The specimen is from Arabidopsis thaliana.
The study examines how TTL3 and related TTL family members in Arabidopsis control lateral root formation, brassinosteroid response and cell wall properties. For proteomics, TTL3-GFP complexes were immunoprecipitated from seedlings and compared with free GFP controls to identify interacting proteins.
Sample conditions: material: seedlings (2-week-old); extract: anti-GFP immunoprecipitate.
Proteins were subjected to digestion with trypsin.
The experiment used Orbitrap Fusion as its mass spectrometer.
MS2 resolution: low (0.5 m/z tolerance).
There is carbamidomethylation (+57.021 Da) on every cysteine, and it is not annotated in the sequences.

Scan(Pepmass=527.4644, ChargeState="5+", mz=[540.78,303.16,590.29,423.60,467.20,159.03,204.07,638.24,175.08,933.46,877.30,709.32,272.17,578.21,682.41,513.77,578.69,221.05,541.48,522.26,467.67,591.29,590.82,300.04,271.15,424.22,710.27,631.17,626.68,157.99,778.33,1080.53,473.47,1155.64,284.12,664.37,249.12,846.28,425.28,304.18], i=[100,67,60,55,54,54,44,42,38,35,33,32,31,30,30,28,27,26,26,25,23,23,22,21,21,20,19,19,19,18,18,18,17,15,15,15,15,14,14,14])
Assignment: VKHWITFNEPW[Oxidation]VFSHAGYDVGK
P(correct): 0.70
Could also be: another sequence or form (0.30)
Assignments: imm(W) = 159.03 | y2 = 204.07 | y3 = 303.16 | y8^2+ = 423.60 | y9^2+ = 467.20 | b8^2+ = 513.77 | y10^2+ = 540.78 | b9^2+ = 578.21 | y11^2+ = 590.29 | b10^2+ = 626.68 | y6 = 638.24 | b5 = 664.37 | y12-H2O^2+ = 682.41 | y7 = 709.32 | y7 13C = 710.27 | y8 = 846.28 | y9 = 933.46 | y10 = 1080.53 | b9 = 1155.64